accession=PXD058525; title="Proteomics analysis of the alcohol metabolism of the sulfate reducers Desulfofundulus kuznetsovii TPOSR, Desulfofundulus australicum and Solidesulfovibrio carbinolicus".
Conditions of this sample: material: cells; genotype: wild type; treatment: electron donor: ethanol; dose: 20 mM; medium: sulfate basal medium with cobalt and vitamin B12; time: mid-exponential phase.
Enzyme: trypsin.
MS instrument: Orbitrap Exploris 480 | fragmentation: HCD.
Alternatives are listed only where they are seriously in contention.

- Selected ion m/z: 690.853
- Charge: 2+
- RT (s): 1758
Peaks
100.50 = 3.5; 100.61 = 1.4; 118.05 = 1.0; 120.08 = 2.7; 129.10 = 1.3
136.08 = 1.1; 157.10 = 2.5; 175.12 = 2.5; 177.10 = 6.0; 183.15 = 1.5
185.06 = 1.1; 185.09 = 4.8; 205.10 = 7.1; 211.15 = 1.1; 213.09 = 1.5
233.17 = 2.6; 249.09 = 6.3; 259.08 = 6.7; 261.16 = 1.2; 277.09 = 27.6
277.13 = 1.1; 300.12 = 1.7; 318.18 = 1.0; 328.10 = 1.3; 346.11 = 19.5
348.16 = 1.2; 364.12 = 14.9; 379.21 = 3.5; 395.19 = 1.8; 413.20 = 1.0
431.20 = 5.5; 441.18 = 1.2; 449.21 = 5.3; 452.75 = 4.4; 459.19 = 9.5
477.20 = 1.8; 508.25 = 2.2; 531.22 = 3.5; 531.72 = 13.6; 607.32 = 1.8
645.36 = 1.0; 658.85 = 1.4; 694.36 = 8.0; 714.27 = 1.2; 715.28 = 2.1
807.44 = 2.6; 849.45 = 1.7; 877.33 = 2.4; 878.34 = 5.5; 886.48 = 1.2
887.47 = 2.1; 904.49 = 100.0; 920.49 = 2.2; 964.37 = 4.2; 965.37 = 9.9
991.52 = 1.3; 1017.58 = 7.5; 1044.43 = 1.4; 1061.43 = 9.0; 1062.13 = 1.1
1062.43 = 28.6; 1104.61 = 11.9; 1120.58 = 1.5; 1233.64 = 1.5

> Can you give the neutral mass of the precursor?
Applying (m/z − 1.00728) × 2 yields 1379.691 Da.

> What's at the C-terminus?
It is arginine (R).

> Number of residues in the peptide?
Number of residues: 12.

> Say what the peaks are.
| m/z | ion |
|---|---|
| 120.08 | immonium F |
| 175.12 | y1 |
| 177.10 | int(GF-CO) |
| 183.15 | int(IP-CO) |
| 205.10 | int(GF) |
| 211.15 | int(IP) |
| 213.09 | b2-CH4SO |
| 249.09 | a2 |
| 259.08 | b2-H2O |
| 277.09 | b2 |
| 300.12 | b3-CH4SO |
| 346.11 | b3-H2O |
| 364.12 | b3 |
| 379.21 | y3 |
| 413.20 | b4-CH4SO |
| 449.21 | a4 |
| 452.75 | y8^2 |
| 459.19 | b4-H2O |
| 477.20 | b4 |
| 508.25 | y4 |
| 607.32 | y5 |
| 658.85 | p-CH4SO^2 |
| 694.36 | y6 |
| 807.44 | y7 |
| 886.48 | y8-H2O |
| 887.47 | y8-NH3 |
| 904.49 | y8 |
| 1017.58 | y9 |
| 1104.61 | y10 |

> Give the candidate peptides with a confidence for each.
M[Oxidation]ESIPISVEGFR
Conf.: confident
Probably mixed in: LFEAAGFGDVVQK/2 at m/z 690.87, with b2 261.16, y6 645.36, y8 849.45, y9 920.49, y10 991.52, y11 1120.58